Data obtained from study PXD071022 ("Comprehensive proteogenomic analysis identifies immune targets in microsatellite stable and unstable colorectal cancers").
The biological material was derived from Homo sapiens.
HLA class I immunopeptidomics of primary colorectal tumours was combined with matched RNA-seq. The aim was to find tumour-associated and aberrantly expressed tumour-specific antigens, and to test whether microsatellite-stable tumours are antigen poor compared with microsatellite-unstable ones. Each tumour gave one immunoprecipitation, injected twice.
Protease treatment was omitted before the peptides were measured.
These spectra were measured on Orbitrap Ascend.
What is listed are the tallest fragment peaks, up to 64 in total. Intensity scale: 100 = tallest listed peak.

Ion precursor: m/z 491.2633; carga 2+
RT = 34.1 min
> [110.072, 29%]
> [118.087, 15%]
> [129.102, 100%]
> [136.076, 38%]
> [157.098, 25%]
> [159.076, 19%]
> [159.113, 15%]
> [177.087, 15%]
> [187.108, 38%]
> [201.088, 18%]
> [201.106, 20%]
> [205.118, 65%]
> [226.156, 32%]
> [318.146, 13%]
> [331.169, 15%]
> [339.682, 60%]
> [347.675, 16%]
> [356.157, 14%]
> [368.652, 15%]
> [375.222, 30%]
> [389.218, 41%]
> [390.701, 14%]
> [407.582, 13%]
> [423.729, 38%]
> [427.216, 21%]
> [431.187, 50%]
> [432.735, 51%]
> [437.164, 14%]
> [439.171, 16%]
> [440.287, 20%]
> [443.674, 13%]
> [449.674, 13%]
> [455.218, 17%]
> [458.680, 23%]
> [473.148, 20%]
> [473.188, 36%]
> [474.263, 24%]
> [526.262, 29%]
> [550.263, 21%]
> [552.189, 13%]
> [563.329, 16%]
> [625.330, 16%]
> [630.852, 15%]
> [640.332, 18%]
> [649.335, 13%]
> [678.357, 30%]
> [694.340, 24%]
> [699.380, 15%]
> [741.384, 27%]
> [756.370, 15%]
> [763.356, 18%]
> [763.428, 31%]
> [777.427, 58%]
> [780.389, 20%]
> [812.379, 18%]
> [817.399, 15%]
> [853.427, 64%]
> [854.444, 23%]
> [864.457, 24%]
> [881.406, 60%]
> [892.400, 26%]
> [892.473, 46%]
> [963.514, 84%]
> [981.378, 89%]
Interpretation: KPMVLGHEA, 99%
Modifications: none
Theoretical neutral mass: 980.5113 Da
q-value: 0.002
Protein's organism: Homo sapiens
Measured neutral mass: 980.512 Da
Order taken from the database: L5-G6
Matched peaks:
immonium H	110.072
y2-H2O	201.088
b2	226.156
y3	356.157
y8²⁺	427.216
y5	526.262
y6	625.330
y7	756.370
b7	763.428
y8	853.427
b8	892.473